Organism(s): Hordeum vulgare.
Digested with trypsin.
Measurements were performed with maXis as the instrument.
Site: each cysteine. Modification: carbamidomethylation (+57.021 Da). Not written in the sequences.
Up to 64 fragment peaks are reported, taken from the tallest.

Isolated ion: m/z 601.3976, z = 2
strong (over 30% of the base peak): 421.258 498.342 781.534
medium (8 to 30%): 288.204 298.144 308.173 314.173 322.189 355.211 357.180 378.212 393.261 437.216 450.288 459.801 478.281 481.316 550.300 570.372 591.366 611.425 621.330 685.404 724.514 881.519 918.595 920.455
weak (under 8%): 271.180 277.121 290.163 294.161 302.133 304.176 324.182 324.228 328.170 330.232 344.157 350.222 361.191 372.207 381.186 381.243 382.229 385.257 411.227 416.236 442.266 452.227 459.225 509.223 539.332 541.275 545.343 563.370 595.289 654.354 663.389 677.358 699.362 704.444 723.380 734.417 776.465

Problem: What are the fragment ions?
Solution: {"y2 +LR": 288.204, "y4 +PI": 498.342, "y5 +I": 611.425, "y6 +I": 724.514, "y7 +G": 781.534, "y8 +H": 918.595, "y8^2": 459.801, "b4": 421.258, "b5 +G": 478.281, "b6 +I": 591.366, "b7 +I": 704.444, "y2-NH3": 271.180, "y4-NH3": 481.316, "a4": 393.261, "a5": 450.288, "a6": 563.370, "internal-HGI": 308.173, "internal-IIP": 324.228, "internal-LVH": 350.222}

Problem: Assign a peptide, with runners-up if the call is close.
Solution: ALVHGIIPILR
Confidence: almost certain, 99%
Runners-up: nothing close

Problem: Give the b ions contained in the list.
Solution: b4, b5, b6 and b7.

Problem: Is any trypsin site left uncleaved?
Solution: None.

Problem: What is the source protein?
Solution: Lipoxygenase (LOC123399369, A0A8I6XVP8), residues 268 to 278.